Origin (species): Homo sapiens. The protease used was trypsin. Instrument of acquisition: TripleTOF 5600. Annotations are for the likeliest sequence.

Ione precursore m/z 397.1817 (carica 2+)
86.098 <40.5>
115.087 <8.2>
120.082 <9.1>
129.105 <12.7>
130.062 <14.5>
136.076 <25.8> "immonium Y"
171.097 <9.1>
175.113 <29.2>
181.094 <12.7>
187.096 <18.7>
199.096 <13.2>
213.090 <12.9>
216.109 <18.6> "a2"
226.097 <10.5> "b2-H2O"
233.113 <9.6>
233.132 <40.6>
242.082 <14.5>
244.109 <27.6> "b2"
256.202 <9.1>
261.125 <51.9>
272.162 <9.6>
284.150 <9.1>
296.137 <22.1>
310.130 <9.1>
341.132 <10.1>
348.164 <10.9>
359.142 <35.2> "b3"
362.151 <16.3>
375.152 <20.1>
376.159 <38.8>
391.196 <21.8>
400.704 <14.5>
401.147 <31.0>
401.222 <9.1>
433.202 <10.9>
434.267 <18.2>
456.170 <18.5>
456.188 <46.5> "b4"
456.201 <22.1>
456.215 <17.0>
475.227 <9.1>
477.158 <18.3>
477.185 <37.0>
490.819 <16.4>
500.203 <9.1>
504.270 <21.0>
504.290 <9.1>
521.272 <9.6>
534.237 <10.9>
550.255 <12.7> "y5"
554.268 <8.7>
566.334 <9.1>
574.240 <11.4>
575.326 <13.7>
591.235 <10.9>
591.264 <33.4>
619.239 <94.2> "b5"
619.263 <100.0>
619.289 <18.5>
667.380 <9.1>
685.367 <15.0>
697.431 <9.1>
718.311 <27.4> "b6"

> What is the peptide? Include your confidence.
#1 GWDPYVG 95%

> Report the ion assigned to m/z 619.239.
Ion: b5. m/z: 619.239. Corresponds to the first 5 residues (GWDPY), charge 1+.

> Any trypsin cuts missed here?
No site was missed.